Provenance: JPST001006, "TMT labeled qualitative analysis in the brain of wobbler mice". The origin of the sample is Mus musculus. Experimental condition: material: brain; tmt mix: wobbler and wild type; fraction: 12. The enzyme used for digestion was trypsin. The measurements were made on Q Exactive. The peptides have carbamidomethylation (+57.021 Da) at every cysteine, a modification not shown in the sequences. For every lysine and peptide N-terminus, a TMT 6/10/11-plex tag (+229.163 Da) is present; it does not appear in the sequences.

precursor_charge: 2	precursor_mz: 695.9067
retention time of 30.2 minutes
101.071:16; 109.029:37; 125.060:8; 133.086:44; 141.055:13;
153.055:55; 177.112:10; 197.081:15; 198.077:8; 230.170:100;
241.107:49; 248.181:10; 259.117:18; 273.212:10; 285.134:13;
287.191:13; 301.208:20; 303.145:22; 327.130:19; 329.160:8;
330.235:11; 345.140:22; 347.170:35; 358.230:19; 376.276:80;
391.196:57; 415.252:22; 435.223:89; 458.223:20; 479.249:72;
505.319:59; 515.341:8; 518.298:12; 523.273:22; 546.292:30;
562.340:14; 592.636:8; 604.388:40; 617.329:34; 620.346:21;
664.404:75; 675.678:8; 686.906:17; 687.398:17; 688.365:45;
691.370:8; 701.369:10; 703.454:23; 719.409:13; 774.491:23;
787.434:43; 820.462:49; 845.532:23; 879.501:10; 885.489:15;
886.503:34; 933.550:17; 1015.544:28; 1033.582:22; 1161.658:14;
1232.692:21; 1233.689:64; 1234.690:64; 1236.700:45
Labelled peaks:
  230.170 intact tag
  287.191 b1
  330.235 a2
  358.230 b2
  376.276 y1
  415.252 b3
  505.319 y2
  518.298 a4
  546.292 b4
  604.388 y3
  617.329 b5
  686.906 p-18^2
  687.398 p-17^2
  688.365 b6
  703.454 y4
  774.491 y5
  787.434 b7
  845.532 y6
  886.503 b8
  1015.544 b9
Leading candidate: GAGMAAVVEK
ID confidence: secure, 99%
Modified residues: only the fixed ones | Chemical formula: C55[13C]8H109N13[15N]2O17S | Theoretical neutral mass: 1389.8056 Da | Error: -4.8 ppm | Explained intensity: 36% | Bonds covered: 9 of 9 | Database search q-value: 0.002 | Protein match: Hexokinase-1 (Hk1, P17710) | Organism: Mus musculus | Precursor neutral mass: 1389.799 Da | Residues the ladder does not order: none